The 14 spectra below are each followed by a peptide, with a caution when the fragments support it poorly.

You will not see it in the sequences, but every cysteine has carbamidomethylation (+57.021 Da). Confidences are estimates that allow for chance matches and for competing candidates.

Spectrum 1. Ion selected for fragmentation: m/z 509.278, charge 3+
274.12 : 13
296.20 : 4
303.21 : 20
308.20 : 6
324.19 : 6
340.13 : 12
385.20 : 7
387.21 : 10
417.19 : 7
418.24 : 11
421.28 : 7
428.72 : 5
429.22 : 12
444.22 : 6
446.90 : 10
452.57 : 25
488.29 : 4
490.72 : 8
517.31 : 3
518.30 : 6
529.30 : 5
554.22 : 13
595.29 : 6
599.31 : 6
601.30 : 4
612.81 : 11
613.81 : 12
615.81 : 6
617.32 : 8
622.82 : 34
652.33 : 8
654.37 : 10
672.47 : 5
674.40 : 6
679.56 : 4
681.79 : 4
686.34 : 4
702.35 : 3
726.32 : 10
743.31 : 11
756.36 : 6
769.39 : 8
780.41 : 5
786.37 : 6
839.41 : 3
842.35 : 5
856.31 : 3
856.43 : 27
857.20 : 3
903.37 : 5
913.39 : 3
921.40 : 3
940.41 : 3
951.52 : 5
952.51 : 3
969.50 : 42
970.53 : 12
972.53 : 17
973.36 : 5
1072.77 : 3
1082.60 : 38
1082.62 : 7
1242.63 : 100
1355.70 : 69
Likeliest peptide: GLLCLLSDHVDKR
Confidence in the match: 0.99
Intensity explained: 57%; Order not fixed by the main ion series: G1-L2, K12-R13
Annotated peaks: 1242.63 y10, 1355.70 y11, 969.50 y8, 1082.60 y9, 856.43 y7, 452.57 y11^3, 303.21 y2, 274.12 internal-LC, 340.13 internal-SDH, 612.81 y10-H2O^2, 418.24 y3, 654.37 y5, 387.21 internal-LLC, 769.39 y6, 385.20 y6^2, 444.22 b4, 428.72 y7^2, 839.41 y7-NH3, 517.31 y4

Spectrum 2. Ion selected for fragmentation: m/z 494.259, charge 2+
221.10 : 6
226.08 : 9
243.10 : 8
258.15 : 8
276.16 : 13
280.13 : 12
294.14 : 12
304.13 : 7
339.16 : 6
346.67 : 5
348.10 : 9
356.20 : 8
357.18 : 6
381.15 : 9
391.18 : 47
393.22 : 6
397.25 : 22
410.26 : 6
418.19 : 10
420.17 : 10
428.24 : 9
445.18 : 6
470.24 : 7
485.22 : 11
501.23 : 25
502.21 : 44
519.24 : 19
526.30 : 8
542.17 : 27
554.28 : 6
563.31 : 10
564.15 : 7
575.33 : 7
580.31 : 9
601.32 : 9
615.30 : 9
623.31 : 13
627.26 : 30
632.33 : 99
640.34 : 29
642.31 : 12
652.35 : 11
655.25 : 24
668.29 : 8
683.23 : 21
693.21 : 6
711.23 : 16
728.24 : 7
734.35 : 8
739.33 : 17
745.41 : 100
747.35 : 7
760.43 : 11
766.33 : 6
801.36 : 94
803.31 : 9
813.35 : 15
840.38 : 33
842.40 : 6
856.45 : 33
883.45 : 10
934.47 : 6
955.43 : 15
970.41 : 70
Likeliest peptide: NQILQN(deam)EK
Confidence in the match: 0.99
Intensity explained: 39%; Order not fixed by the main ion series: N1-Q2, E7-K8
Annotated peaks: 745.41 y6, 632.33 y5, 391.18 y3, 502.21 y4-NH3, 856.45 y7-NH3, 501.23 y4-H2O, 519.24 y4, 276.16 y2, 615.30 y5-NH3, 580.31 b5-NH3, 428.24 y7-H2O^2, 226.08 b2-NH3, 356.20 b3, 258.15 y2-H2O, 243.10 b2, 339.16 b3-NH3, 357.18 internal-LQN(deam)

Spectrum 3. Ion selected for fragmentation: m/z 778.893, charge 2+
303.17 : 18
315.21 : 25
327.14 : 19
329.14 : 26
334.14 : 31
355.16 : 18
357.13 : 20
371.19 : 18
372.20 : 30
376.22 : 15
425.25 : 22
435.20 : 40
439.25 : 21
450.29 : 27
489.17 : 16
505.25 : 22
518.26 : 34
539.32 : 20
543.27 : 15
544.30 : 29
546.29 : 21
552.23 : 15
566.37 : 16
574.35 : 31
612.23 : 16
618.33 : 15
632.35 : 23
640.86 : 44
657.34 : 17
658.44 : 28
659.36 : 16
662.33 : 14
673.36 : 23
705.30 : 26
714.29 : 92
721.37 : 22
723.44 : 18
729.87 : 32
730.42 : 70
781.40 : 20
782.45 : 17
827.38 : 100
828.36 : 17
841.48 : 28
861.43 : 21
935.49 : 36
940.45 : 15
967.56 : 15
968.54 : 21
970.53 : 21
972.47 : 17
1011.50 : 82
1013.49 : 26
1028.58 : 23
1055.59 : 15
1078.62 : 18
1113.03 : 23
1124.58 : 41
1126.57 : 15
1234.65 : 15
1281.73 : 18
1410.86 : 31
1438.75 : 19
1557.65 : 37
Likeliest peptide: VFGELAILYN(deam)CTR
Confidence in the match: 0.40
Annotated peaks: 827.38 y6, 714.29 y5, 1011.50 y8, 730.42 b7, 1124.58 y9, 546.29 b5, 371.19 internal-GELA, 940.45 y7

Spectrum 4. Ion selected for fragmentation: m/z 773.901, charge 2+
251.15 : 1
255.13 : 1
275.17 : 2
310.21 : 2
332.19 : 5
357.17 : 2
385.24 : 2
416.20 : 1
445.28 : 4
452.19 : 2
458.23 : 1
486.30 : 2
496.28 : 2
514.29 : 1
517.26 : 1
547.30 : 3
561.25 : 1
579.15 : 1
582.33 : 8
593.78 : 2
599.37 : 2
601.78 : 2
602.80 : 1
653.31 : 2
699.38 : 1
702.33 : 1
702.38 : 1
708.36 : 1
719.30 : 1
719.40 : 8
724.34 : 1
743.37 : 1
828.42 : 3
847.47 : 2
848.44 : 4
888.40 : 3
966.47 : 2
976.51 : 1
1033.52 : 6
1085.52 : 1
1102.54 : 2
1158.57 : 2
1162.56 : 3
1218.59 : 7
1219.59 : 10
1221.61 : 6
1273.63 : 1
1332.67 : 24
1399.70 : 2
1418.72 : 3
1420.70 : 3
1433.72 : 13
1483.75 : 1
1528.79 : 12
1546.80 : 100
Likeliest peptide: LTIGEGQQ(deam)HHLGGAK
Confidence in the match: 0.95
Runners-up: LTIGEGQ(deam)QHHLGGAK (0.05)
Same sequence; the site is what is uncertain.
Intensity explained: 76%; Order not fixed by the main ion series: G13-K15
Annotated peaks (top candidate): 1546.80 prec, 1332.67 y13, 1433.72 y14, 1219.59 y12, 582.33 y6, 719.40 y7, 1033.52 y10, 332.19 y4, 445.28 y5, 848.44 y8, 828.42 b8, 1162.56 y11, 496.28 b5-H2O, 310.21 b3-H2O, 1102.54 b10, 385.24 b4, 601.78 y12-NH3^2, 275.17 y3, 486.30 a5, 976.51 y9, 699.38 b7, 702.38 y7-NH3, 708.36 y14-H2O^2, 514.29 b5, 1085.52 b10-NH3, 517.26 y10^2

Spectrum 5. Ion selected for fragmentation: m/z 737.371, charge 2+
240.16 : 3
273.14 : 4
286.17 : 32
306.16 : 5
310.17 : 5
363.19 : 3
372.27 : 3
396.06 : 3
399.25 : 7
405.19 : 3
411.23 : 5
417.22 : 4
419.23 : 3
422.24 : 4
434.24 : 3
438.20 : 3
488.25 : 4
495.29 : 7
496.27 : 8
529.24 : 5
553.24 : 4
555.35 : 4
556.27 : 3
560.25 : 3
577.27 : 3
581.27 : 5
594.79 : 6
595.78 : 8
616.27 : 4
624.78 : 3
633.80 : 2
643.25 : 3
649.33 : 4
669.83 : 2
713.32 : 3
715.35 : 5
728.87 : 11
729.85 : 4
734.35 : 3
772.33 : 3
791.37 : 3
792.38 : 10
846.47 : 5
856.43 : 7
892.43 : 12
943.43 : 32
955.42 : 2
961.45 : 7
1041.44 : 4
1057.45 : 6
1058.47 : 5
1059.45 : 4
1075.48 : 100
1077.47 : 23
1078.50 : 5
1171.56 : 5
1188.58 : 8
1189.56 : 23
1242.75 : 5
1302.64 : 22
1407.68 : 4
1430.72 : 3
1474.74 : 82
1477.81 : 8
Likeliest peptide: TALINS(-h2o)TGEEVAMR
Confidence in the match: 0.90
Intensity explained: 44%; Order not fixed by the main ion series: T1-L3, E9-A12, M13-R14
Annotated peaks: 1075.48 y10, 943.43 y9-H2O, 286.17 b3, 892.43 y8, 728.87 prec-NH3^2, 1188.58 y11, 496.27 b5-NH3, 399.25 b4, 961.45 y9, 495.29 b5-H2O, 594.79 y11^2, 1058.47 y10-NH3, 306.16 y2, 529.24 y10-H2O^2, 1171.56 y11-NH3, 791.37 y7, 734.35 y6, 438.20 y8-NH3^2

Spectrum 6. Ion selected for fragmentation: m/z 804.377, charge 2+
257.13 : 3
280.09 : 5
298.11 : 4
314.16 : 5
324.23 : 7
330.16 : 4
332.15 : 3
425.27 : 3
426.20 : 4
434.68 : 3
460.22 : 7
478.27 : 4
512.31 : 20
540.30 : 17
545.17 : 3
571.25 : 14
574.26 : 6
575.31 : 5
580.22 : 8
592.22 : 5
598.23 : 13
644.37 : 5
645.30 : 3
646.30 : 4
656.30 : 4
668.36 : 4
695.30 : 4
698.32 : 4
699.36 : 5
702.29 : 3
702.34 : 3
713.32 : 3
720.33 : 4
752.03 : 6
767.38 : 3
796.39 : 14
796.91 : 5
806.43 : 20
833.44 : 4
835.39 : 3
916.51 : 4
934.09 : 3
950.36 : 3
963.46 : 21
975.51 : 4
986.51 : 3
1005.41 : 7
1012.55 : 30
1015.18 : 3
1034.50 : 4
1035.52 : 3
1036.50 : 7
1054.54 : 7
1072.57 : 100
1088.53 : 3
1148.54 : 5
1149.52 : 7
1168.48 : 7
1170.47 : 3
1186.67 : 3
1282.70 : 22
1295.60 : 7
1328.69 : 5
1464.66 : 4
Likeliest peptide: (+26)-AASGFNAMEDAQTLR
Confidence in the match: 0.40
Annotated peaks: 963.46 y8, 1295.60 y11, 460.22 b5, 574.26 b6, 1148.54 y10, 1034.50 y9, 720.33 y13^2, 645.30 b7

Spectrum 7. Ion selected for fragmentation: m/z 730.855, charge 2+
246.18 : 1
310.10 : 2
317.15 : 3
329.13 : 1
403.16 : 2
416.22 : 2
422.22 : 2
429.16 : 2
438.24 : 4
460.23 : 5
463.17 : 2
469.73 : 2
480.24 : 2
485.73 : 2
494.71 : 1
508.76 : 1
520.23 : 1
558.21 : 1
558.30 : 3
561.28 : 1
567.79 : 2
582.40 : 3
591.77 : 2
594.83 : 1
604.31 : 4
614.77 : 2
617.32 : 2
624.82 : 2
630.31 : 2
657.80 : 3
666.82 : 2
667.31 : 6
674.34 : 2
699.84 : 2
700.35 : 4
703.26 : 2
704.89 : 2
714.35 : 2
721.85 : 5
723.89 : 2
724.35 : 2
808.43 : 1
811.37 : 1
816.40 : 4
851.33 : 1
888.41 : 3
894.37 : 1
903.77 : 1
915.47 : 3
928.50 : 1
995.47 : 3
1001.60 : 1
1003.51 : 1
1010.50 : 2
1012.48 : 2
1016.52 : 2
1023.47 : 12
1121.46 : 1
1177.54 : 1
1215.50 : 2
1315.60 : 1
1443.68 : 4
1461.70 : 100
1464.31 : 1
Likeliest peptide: ESEVTVGGLEPGHK plus a sodium ion in place of a proton (+21.982 Da), site not determined
Confidence in the match: 0.75
Annotated peaks: 1023.47 b10, 721.85 prec-H2O^2, 816.40 y8, 995.47 a10, 915.47 y9, 657.80 b13^2, 558.30 y11^2, 1016.52 y10, 1177.54 b12

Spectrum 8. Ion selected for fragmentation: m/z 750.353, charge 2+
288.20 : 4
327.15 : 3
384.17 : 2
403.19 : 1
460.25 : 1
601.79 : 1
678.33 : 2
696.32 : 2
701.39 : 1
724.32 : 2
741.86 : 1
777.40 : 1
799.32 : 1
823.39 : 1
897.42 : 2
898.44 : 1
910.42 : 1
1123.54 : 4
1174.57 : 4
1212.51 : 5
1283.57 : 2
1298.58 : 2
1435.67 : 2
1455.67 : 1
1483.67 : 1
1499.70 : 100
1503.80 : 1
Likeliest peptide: no peptide assigned

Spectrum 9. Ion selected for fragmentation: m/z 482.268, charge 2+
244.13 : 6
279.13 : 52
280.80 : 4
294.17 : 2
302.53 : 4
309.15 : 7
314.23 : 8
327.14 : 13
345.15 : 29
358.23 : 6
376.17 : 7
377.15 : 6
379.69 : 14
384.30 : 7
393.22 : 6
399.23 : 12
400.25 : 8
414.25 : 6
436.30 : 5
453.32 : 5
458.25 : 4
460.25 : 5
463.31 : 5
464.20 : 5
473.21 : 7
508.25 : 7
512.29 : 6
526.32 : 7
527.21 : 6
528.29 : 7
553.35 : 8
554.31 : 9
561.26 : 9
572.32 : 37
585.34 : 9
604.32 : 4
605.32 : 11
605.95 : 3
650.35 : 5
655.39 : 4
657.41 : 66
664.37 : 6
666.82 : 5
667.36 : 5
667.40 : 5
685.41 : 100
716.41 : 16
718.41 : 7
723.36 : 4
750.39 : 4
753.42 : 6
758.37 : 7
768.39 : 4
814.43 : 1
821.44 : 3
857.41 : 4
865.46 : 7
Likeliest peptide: no peptide assigned

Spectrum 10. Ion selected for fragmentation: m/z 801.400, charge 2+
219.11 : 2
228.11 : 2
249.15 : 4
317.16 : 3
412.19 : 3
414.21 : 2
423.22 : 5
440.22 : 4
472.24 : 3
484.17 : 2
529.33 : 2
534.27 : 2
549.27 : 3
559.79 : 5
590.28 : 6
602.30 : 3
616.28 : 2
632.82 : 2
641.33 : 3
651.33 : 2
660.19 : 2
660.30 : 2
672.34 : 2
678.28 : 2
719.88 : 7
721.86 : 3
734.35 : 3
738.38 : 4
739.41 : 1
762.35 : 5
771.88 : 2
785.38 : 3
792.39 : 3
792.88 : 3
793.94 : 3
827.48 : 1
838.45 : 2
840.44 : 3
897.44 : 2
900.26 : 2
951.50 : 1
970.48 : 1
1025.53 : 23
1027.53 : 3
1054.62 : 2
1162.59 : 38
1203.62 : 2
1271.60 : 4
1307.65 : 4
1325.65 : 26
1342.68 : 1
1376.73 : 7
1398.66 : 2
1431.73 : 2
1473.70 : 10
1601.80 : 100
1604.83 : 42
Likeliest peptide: YLYHGQTLETLGGK with a sodium ion in place of a proton (+21.982 Da) (unlocalised)
Confidence in the match: 0.90
Annotated peaks: 1601.80 prec, 1162.59 y11, 1325.65 y12, 1025.53 y10, 719.88 y13^2, 762.35 b6, 1307.65 y12-H2O, 440.22 b3, 840.44 y8, 792.39 prec-H2O^2, 792.88 prec-NH3^2, 616.28 b5-H2O, 1398.66 b12, 739.41 y7

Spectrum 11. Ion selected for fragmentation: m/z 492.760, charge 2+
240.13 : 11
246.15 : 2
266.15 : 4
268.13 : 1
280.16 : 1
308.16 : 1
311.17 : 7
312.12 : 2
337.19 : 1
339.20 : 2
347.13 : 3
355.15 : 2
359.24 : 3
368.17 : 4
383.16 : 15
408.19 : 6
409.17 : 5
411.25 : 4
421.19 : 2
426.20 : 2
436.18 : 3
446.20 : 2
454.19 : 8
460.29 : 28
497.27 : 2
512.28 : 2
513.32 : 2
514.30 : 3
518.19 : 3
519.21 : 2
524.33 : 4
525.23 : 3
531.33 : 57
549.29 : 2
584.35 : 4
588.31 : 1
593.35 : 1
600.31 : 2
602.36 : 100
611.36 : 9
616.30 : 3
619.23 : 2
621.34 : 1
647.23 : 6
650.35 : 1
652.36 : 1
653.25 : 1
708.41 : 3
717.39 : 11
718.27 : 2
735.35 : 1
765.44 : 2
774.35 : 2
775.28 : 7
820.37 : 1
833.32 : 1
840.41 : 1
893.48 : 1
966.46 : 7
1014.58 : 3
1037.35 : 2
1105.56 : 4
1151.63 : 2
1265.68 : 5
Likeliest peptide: AD(-h2o)VDAATLAR
Confidence in the match: 0.85
Intensity explained: 65%; Order not fixed by the main ion series: A1-V3, A9-R10
Annotated peaks: 602.36 y6, 531.33 y5, 460.29 y4, 383.16 b4, 240.13 a3, 717.39 y7, 454.19 b5, 584.35 y6-H2O, 525.23 b6, 359.24 y3, 436.18 b5-H2O, 514.30 y5-NH3, 246.15 y2, 513.32 y5-H2O, 426.20 a5, 268.13 b3

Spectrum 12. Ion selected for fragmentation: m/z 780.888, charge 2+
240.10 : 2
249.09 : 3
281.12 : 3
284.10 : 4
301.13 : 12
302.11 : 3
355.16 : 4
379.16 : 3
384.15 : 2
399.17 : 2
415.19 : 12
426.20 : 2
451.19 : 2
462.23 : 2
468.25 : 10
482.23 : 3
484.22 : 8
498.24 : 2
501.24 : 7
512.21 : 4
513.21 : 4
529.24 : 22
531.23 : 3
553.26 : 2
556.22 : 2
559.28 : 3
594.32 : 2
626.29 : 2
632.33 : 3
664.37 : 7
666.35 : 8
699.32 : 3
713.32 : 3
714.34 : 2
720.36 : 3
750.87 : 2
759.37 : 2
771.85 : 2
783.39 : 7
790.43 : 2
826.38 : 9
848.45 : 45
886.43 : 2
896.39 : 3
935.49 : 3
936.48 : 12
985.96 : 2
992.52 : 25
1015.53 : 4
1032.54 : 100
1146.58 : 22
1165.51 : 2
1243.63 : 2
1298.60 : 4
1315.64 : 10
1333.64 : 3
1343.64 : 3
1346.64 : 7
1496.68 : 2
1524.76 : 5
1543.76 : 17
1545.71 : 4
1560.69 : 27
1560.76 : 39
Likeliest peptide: LN(deam)WNPSPSPVTGYK
Confidence in the match: 0.85
Intensity explained: 48%; Order not fixed by the main ion series: L1-W3, P7-S8, P9-V10, T11-K14
Annotated peaks: 1032.54 y10, 848.45 y8, 1146.58 y11, 529.24 b4, 415.19 b3, 468.25 y4, 1315.64 y12-NH3, 664.37 y6, 501.24 a4, 513.21 internal-N(deam)WNP, 512.21 b4-NH3, 713.32 b6, 302.11 internal-N(deam)W, 935.49 y9, 626.29 b5

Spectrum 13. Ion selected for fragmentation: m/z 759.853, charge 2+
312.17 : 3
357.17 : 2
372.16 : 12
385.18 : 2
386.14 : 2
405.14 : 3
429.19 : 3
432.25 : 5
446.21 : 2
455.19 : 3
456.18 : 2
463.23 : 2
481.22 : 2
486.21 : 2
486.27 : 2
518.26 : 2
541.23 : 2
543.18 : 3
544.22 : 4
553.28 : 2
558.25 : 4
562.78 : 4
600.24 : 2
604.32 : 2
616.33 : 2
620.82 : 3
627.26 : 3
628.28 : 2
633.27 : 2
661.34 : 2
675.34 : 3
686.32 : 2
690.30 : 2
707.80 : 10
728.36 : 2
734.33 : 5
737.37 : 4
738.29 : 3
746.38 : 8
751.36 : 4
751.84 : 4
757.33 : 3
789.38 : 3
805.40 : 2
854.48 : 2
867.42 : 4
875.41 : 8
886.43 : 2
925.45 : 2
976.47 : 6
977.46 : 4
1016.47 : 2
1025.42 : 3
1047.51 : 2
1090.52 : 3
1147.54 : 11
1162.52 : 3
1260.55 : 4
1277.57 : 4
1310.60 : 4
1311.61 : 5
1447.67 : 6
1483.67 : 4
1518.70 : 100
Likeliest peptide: AHYGGFTVQNEAN(-nh3)K
Confidence in the match: 0.35
Runners-up: AHYGGFTVQN(-nh3)EANK (0.35)
Same sequence; the site is what is uncertain.
Annotated peaks (top candidate): 1518.70 prec, 372.16 b3, 1147.54 y11, 1447.67 y13, 734.33 b7, 1311.61 y12 M+1, 1310.60 y12, 558.25 y5, 429.19 b4, 1090.52 y10, 886.43 y8, 633.27 b6, 686.32 y6, 481.22 b9^2, 1016.47 y9-NH3, 541.23 y5-NH3, 486.21 b5

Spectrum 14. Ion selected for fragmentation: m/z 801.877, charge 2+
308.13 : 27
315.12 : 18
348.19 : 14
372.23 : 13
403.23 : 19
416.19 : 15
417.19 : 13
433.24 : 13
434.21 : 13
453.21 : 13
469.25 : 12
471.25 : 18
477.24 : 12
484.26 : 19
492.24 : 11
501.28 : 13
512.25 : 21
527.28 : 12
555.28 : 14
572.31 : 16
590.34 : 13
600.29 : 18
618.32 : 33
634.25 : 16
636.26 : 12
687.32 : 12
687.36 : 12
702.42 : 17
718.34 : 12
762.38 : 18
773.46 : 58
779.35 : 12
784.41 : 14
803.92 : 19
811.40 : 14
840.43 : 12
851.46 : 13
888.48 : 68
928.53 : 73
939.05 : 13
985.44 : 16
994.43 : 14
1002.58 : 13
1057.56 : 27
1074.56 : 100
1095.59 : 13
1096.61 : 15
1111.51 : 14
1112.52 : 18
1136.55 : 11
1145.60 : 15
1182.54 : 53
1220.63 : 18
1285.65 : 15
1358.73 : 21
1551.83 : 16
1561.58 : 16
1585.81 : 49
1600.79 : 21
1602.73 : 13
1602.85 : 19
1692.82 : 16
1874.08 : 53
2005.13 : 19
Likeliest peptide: IFASQASGFSDALTGM
Confidence in the match: 0.75
Annotated peaks: 1182.54 b12, 618.32 b6, 308.13 y3, 1112.52 b11 M+1, 762.38 b8, 985.44 y10, 1111.51 b11, 687.36 b7-H2O, 492.24 y5

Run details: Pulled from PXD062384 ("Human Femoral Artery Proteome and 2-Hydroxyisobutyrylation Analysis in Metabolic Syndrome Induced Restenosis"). Sample: Homo sapiens. Protease used: trypsin. The experiment used timsTOF Pro as its mass spectrometer. Processing: isotope clusters collapsed and converted to charge 1; other peaks left as measured.